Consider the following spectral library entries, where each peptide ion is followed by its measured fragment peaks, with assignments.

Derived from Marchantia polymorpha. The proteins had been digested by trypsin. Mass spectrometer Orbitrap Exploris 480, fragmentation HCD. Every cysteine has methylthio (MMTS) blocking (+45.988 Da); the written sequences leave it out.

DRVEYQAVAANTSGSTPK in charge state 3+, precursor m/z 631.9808
129.065 [0.044], 129.102 [0.095] <y1-H2O>, 130.086 [0.036] <y1-NH3>, 131.070 [0.038], 136.075 [0.260] <imm. Y>
143.081 [0.050] <internal AA>, 143.117 [0.046] <internal AV-CO>, 147.112 [0.056] <y1>, 171.076 [0.030], 171.112 [0.049] <internal AV>
175.118 [0.023], 186.087 [0.036] <internal AN>, 209.139 [0.038], 216.096 [0.039] <internal NT>, 226.153 [0.043] <y2-H2O>
237.134 [0.033], 244.165 [0.237] <y2>, 255.108 [0.027] <b2-NH3>, 257.123 [0.029] <internal AAN>, 272.135 [0.025] <b2>
292.128 [0.044] <internal YQ>, 318.159 [0.025], 332.158 [0.043] <b5 2+>, 340.671 [0.055], 345.212 [0.054] <y3>
379.196 [0.027], 382.188 [0.045], 387.683 [0.028] <y8-NH3 2+>, 396.187 [0.192] <b6 2+>, 410.237 [0.033]
423.194 [0.047] <b7-NH3 2+>, 431.706 [0.230] <b7 2+>, 432.241 [0.025] <y4>, 445.170 [0.025], 481.241 [0.064] <b8 2+>
489.267 [0.097] <y5>, 500.246 [0.199] <b4>, 512.210 [0.028], 530.220 [0.028], 576.298 [0.154] <y6>
655.263 [0.024], 663.308 [0.182] <b5>, 674.385 [0.080], 677.345 [0.140] <y7>, 680.335 [0.143]
763.372 [0.033] <a6>, 773.372 [0.043], 773.448 [0.040], 774.361 [0.053] <y8-NH3>, 791.373 [0.488] <b6>
834.408 [0.258] <a7>, 844.406 [0.038], 845.389 [0.075], 862.406 [1.000] <b7>, 898.446 [0.025]
915.447 [0.054] <y10-H2O>, 916.437 [0.082] <y10-NH3>, 933.465 [0.439] <y10>, 961.472 [0.172] <b8>, 1004.511 [0.046] <a9>
1027.574 [0.039], 1032.515 [0.157] <b9>, 1103.556 [0.070] <b10>, 1225.590 [0.075]
How sure: 0.99

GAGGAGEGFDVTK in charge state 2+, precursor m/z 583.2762
120.081 [0.084] <imm. F>, 129.066 [0.367] <b2>, 129.102 [0.170] <y1-H2O>, 130.086 [0.070] <y1-NH3>, 141.066 [0.176]
145.097 [0.122], 147.113 [0.151] <y1>, 155.081 [0.056], 173.092 [0.221], 185.128 [0.075]
186.087 [0.202] <b3>, 187.071 [0.071], 197.128 [0.213], 198.087 [0.059], 212.103 [0.112]
215.113 [0.100] <a4>, 215.139 [1.000], 225.123 [0.086], 230.149 [0.056] <y2-H2O>, 243.109 [0.165] <b4>
243.133 [0.224], 244.092 [0.053] <internal GEG>, 248.160 [0.214] <y2>, 269.124 [0.079], 286.151 [0.161]
286.176 [0.114], 294.148 [0.065], 308.160 [0.188], 320.123 [0.081] <internal GFD>, 326.170 [0.336]
344.181 [0.071], 347.228 [0.108] <y3>, 351.201 [0.070], 379.197 [0.136], 381.178 [0.070]
397.208 [0.199], 415.219 [0.065], 462.255 [0.081] <y4>, 501.266 [0.350], 565.265 [0.464]
566.267 [0.485], 567.262 [0.172], 572.303 [0.222], 577.260 [0.053], 609.322 [0.054] <y5>
636.301 [0.255], 637.304 [0.261], 666.344 [0.420] <y6>, 685.386 [0.090], 686.390 [0.138]
749.384 [0.096], 750.389 [0.161], 756.426 [0.060], 757.429 [0.099], 795.388 [0.100] <y7>
821.425 [0.112], 834.401 [0.055] <y8-H2O>, 852.408 [0.554] <y8>, 857.470 [0.103], 858.474 [0.209]
922.471 [0.185], 923.456 [0.234], 980.471 [0.075] <y10>, 1037.488 [0.161] <y11>
How sure: 0.99

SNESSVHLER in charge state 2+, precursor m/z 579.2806
129.102 [0.069], 157.061 [0.239], 158.092 [0.029] <y1-NH3>, 167.045 [0.079], 174.087 [0.131] <a2>
175.119 [0.317] <y1>, 184.071 [0.029] <b2-H2O>, 185.055 [0.272] <b2-NH3>, 199.071 [0.049], 202.082 [0.829] <b2>
216.098 [0.047] <internal NE-CO>, 223.155 [0.036] <internal HL-CO>, 226.082 [0.037] <internal NE-H2O>, 244.093 [0.103] <internal NE>, 251.149 [0.062] <internal HL>
277.656 [0.175], 286.103 [0.082], 296.087 [0.048], 303.129 [0.029] <a3>, 304.161 [0.198] <y2>
313.114 [0.053] <b3-H2O>, 314.098 [0.195] <b3-NH3>, 324.166 [0.034] <internal SVH>, 327.190 [0.054] <y5 2+>, 331.124 [0.190] <b3>
355.125 [0.029], 370.705 [0.086] <y6 2+>, 373.134 [0.043], 383.120 [0.049], 400.145 [0.030] <b4-H2O>
401.129 [0.061] <b4-NH3>, 411.198 [0.040] <internal SSVH>, 414.222 [0.105] <y7 2+>, 417.245 [0.376] <y3>, 452.141 [0.049]
469.167 [0.029], 469.737 [0.185] <y8-H2O 2+>, 470.149 [0.058], 478.743 [0.073] <y8 2+>, 483.735 [0.046]
487.178 [0.045] <b5-H2O>, 518.737 [0.079], 527.250 [0.067] <y9-NH3 2+>, 532.243 [0.046], 535.765 [0.042] <y9 2+>
537.275 [0.070] <y4-NH3>, 541.250 [0.074], 552.756 [0.048], 554.304 [0.829] <y4>, 561.763 [0.033]
570.275 [0.029] <prec-H2O 2+>, 570.768 [0.102] <prec-NH3 2+>, 653.373 [0.312] <y5>, 722.391 [0.029] <y6-H2O>, 723.378 [0.036] <y6-NH3>
740.403 [0.665] <y6>, 741.315 [0.059] <b7>, 791.414 [0.040], 809.426 [0.059] <y7-H2O>, 810.412 [0.055] <y7-NH3>
827.435 [1.000] <y7>, 938.467 [0.139] <y8-H2O>, 956.477 [0.590] <y8>, 1081.489 [0.137]
How sure: 0.99

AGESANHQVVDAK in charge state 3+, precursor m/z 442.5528
124.068 [0.056], 129.066 [0.443] <b2>, 129.102 [0.755] <y1-H2O>, 130.050 [0.064], 130.086 [0.321] <y1-NH3>
141.066 [0.072] <internal SA-H2O>, 147.113 [0.694] <y1>, 147.119 [0.059], 154.082 [0.054], 155.118 [0.066]
159.076 [0.233] <internal SA>, 160.068 [0.048], 168.647 [0.047], 171.076 [0.054], 183.805 [0.046]
187.072 [0.236] <internal GE>, 197.128 [0.094], 199.071 [0.058], 200.139 [0.140] <y2-H2O>, 218.137 [0.049]
218.150 [1.000] <y2>, 230.149 [0.075], 244.165 [0.060], 246.181 [0.163], 256.093 [0.062]
258.108 [0.088] <b3>, 315.164 [0.056] <y3-H2O>, 327.128 [0.057] <b4-H2O>, 333.177 [0.239] <y3>, 383.710 [0.051]
387.431 [0.047], 410.178 [0.055] <internal SANH>, 417.255 [0.063], 432.245 [0.102] <y4>, 455.739 [0.073] <y8 2+>
521.209 [0.068], 531.314 [0.117] <y5>, 534.775 [0.202] <y10 2+>, 538.239 [0.097], 579.286 [0.066]
590.788 [0.074] <y11-NH3 2+>, 596.242 [0.060], 610.289 [0.058], 627.807 [0.117] <y12 2+>, 637.301 [0.059]
649.264 [0.088] <b7-H2O>, 659.372 [0.102] <y6>, 696.667 [0.060], 724.299 [0.085], 748.337 [0.077]
764.208 [0.052], 796.431 [0.159] <y7>, 823.370 [0.086], 834.378 [0.056], 851.401 [0.167]
885.918 [0.056], 910.736 [0.052], 922.441 [0.076], 980.437 [0.044], 1020.435 [0.069]
1037.466 [0.160]
How sure: 0.99